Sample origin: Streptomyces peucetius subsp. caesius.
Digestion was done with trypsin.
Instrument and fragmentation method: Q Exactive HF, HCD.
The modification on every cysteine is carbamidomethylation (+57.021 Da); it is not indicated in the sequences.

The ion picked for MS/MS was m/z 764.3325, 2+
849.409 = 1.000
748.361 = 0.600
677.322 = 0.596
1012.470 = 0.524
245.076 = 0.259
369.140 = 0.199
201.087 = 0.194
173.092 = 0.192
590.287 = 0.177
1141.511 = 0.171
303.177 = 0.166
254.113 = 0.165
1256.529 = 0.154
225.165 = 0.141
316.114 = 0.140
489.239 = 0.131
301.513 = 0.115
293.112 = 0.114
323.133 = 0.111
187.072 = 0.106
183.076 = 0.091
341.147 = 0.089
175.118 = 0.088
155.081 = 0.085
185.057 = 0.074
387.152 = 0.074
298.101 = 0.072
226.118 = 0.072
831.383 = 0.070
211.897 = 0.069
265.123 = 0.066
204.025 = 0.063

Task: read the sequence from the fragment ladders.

The precursor at m/z 764.3325, charge 2+, has a neutral mass of 1526.650 Da.

y ladder (C-terminus first), start = water + proton (19.018):
y1 175.118: +156.100 = R
y2 303.177: +128.059 = Q
y(n) 489.239: +186.062 = a gap (could be W, or A + D, or E + G, in either order)
y(n) 590.287: +101.048 = T
y(n) 677.322: +87.035 = S
y(n) 748.361: +71.039 = A
y(n) 849.409: +101.048 = T
y(n) 1012.470: +163.061 = Y
y(n) 1141.511: +129.041 = E
y(n) 1256.529: +115.018 = D
Interval from the last y ion to the full peptide (MH+): 271.13 = a gap (could be D + R, in either order)

b series, N-terminal end first, starting from the mass of a proton (1.007):
b2 201.087: +200.080 = a gap (could be A + E, in either order)
b(n) 387.152: +186.065 = a gap (could be W, or A + D, or E + G, in either order)

b 201.087 plus y 1256.529 differs from the neutral mass plus two protons by 71.05 = A

That gives (200.080 Da)ADEYTAST(186.062 Da)QR; these steps do not settle the rest.

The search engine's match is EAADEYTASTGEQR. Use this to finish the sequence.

EA weighs 200.080, for the gap of 200.080.
GE weighs 186.064, for the gap of 186.062.
Whole peptide: calculated 1526.648 Da, measured 1526.650.

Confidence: secure, 99%
Fragment annotation: 175.118 y1, 303.177 y2, 489.239 y4, 590.287 y5, 677.322 y6, 748.361 y7, 849.409 y8, 1012.470 y9, 1141.511 y10, 1256.529 y11, 201.087 b2, 387.152 b4, 831.383 y8-H2O, 183.076 b2-H2O, 254.113 b3-H2O, 369.140 b4-H2O, 173.092 a2, 187.072 int. AD, 245.076 int. DE, 293.112 int. EY, 298.101 int. ADE-H2O, 316.114 int. ADE